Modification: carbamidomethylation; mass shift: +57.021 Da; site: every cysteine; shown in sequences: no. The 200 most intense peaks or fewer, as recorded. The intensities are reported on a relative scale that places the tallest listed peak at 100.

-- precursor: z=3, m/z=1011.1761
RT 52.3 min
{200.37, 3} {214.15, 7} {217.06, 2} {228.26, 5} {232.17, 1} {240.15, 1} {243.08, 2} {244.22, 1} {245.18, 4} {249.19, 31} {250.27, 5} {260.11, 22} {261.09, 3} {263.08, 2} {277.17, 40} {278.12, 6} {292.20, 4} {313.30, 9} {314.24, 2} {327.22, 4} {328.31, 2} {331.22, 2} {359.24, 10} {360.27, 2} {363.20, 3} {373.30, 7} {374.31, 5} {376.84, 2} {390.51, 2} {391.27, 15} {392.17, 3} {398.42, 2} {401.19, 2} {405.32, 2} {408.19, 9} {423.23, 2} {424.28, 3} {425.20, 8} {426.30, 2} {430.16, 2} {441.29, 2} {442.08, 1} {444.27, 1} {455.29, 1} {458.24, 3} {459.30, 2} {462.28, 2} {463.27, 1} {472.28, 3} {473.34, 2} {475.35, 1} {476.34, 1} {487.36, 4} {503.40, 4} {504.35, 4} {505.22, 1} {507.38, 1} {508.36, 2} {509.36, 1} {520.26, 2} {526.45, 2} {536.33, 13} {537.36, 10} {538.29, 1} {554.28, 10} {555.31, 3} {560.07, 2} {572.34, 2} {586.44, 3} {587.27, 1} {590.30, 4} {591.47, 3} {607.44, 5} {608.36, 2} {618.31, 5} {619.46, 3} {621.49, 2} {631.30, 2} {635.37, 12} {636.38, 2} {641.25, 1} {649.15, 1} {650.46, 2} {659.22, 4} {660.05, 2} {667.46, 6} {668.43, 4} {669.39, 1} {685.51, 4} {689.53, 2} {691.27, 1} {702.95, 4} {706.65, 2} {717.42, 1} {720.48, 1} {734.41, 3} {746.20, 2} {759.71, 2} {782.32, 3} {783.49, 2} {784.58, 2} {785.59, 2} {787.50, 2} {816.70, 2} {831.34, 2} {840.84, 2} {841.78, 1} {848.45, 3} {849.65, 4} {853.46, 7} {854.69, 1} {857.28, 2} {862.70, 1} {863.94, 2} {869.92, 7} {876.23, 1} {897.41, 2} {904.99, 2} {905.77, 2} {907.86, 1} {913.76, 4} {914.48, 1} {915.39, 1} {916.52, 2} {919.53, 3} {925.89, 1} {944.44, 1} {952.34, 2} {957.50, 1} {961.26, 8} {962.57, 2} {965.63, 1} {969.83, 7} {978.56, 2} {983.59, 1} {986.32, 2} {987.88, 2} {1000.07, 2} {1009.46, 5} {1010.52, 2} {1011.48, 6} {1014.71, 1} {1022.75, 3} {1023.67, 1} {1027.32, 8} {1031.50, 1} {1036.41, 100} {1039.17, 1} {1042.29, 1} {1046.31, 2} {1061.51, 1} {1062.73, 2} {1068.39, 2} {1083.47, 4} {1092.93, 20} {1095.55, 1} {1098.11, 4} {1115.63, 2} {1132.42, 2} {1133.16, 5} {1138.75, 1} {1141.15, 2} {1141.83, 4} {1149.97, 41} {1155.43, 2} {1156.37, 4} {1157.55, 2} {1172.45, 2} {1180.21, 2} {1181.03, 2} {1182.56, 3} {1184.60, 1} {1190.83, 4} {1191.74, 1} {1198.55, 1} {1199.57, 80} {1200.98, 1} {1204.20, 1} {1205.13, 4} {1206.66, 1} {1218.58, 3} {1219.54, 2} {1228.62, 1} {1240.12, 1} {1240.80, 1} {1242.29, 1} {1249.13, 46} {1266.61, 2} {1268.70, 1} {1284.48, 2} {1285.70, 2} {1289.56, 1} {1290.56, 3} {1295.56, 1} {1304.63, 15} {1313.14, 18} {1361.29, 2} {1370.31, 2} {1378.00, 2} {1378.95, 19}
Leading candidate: YLMQVVNIPFEEGVKQFGVADLYKED
Posterior probability: 99%
Modifications: none
Elemental formula: C140H211N31O42S
Calculated mass: 3030.5049 Da
Share of listed intensity explained: 49%
Source protein: ATP synthase F(0) complex subunit e, mitochondrial (CELE_R04F11.2, Q21732)
Taxon: Caenorhabditis elegans
Precursor neutral mass: 3030.506 Da
Fragment annotation:
- y18++, 1036.41
- y21++, 1199.57
- y22++, 1249.13
- y20++, 1149.97
- b2, 277.17
- a2, 249.19
- y19++, 1092.93
- y23++ or b23-NH3++, 1313.14
- y3, 391.27
- b4, 536.33
- b5, 635.37
- y4, 554.28
- b3, 408.19
- y18-H2O++, 1027.32
- y7, 853.46
- b5-NH3, 618.31
- y3 isotope, 392.17
- b7, 848.45
- y6, 782.32
- y4 isotope, 555.31
- b6, 734.41
- b5 isotope, 636.38
- y6 isotope, 783.49

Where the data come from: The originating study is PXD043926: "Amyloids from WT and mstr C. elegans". The sample under study is from Caenorhabditis elegans. Experimental condition: strain: N2; genotype: wild type; material: whole worms; time: young adult; extract: amyloid enrichment (water-recovered, NaCl-precipitated insoluble fraction). The proteins had been digested by trypsin. The instrument was Orbitrap Fusion Lumos, and the fragmentation method was HCD. Expect fragment mass errors of up to 0.5 m/z.